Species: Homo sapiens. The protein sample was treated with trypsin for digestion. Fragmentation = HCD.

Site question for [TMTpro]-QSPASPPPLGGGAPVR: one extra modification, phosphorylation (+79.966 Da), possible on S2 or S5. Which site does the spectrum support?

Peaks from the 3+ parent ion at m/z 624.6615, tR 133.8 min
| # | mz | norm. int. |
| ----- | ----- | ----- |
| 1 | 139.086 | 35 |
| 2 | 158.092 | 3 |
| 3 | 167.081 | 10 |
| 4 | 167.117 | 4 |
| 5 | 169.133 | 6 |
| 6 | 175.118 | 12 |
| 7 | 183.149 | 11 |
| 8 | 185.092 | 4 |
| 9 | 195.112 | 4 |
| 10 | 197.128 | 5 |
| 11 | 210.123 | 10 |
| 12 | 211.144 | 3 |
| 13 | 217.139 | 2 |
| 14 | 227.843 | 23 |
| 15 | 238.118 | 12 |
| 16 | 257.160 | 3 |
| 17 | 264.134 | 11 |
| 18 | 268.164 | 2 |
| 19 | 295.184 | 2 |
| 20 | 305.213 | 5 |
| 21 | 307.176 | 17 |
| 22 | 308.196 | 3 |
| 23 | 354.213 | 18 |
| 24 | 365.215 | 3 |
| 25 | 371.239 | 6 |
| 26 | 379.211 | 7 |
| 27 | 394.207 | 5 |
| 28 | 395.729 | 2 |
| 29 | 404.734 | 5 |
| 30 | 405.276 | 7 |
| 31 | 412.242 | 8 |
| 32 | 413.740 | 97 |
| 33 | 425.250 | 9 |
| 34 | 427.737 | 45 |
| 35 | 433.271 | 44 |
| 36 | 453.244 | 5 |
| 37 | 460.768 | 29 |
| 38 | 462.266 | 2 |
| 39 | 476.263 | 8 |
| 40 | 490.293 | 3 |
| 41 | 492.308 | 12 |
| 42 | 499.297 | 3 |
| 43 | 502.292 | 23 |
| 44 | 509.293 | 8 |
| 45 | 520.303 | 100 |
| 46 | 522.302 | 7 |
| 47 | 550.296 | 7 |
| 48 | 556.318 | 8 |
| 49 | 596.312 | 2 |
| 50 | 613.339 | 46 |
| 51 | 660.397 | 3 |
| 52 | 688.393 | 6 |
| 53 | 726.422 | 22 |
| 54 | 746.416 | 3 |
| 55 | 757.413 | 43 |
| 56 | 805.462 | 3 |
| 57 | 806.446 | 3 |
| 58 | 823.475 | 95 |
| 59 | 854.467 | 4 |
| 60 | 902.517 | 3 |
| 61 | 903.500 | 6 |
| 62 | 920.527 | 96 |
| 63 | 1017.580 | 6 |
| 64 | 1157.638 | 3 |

Site assignment: S5 ([TMTpro]-QSPAS[Phospho]PPPLGGGAPVR). S5 accounts for b2 at 520.303 and b4 at 688.393, which S2 cannot do.

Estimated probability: 99%
Annotated peaks: y1-NH3 = 158.092, internal SP-H2O = 167.081, internal PP-CO = 167.117, internal PV-CO = 169.133, y1 = 175.118, internal PL-CO = 183.149, internal SP = 185.092, internal PP = 195.112, internal PV = 197.128, internal PL = 211.144, y2-NH3 = 257.160, internal PLG = 268.164, tag ion = 305.213, y7++ = 307.176, internal PPL = 308.196, y3-NH3 = 354.213, internal PPLG = 365.215, y3 = 371.239, a1 = 405.276, y9++ = 412.242, y4-NH3 = 425.250, b1 = 433.271, internal PLGGGA = 453.244, y10++ = 460.768, internal PPPLG = 462.266, a2 = 492.308, y5 = 499.297, b2-H2O = 502.292, y11++ = 509.293, b2 = 520.303, y6 = 556.318, y7-NH3 = 596.312, y7 = 613.339, a4 = 660.397, b4 = 688.393, y8 = 726.422, b5-H3PO4 = 757.413, y9-NH3 = 806.446, y9 = 823.475, b6-H3PO4 = 854.467, y10-NH3 = 903.500, y10 = 920.527, y11 = 1017.580, y13-H3PO4 = 1157.638